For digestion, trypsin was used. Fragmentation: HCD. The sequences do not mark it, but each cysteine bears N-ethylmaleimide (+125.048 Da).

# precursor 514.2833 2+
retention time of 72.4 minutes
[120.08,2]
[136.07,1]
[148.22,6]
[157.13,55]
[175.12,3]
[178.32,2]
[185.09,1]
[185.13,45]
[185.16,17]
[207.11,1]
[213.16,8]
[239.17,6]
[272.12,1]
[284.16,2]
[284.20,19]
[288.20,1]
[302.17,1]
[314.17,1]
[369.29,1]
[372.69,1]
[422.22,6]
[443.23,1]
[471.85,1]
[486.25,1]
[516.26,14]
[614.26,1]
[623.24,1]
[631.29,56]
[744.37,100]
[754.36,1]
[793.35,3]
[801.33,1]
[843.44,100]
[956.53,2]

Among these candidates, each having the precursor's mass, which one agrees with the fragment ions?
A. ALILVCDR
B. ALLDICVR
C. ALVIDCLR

Best fit: C
How many b and y ions does each candidate match? 5 for A, 5 for B and 11 for C.

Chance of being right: 0.99
Annotated peaks: 157.13: a2+ | 175.12: y1+ | 185.13: b2+ | 185.16: int. LV-CO | 213.16: int. LV | 284.20: b3+ | 288.20: y2+ | 372.69: y5++ | 422.22: y6++ | 516.26: y3+ | 614.26: y4-NH3+ | 631.29: y4+ | 744.37: y5+ | 843.44: y6+ | 956.53: y7+